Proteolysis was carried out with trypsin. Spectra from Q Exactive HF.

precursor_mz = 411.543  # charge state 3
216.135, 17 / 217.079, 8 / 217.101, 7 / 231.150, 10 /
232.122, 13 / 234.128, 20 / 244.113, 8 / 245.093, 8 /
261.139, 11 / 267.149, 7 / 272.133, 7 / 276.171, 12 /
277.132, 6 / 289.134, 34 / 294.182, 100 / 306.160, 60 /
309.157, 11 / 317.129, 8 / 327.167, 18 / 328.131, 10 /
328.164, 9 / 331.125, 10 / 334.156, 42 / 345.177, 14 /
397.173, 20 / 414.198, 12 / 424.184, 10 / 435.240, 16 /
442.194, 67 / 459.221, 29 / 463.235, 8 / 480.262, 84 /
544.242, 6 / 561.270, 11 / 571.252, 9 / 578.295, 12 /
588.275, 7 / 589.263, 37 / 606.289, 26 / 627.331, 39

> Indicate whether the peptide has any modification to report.
No, none to report.

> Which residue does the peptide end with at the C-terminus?
That is lysine (K).

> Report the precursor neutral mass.
With 1.00728 as the proton mass, (m/z − 1.00728) × 3 = 1231.607 Da.

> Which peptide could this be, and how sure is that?
KSENFFWFK
Match confidence: almost certain, 99%

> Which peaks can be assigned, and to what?
y_2 at 294.18, y_3 at 480.26, b_4-NH3 at 442.19, FW-CO internal at 306.16, FW internal at 334.16, y_4 at 627.33, b_5-NH3 at 589.26, b_4 at 459.22, b_5 at 606.29, b_3-H2O at 327.17, b_2 at 216.14, b_3 at 345.18, y_3-NH3^2 at 232.12, y_2-H2O at 276.17, a_5 at 578.30, SEN internal at 331.13, y_3-NH3 at 463.24, b_5-H2O at 588.28

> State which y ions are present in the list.
y2, y3 and y4.

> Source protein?
Arylphorin-like (LOC113516215, A0ABM3N0F0), residues 570 to 578.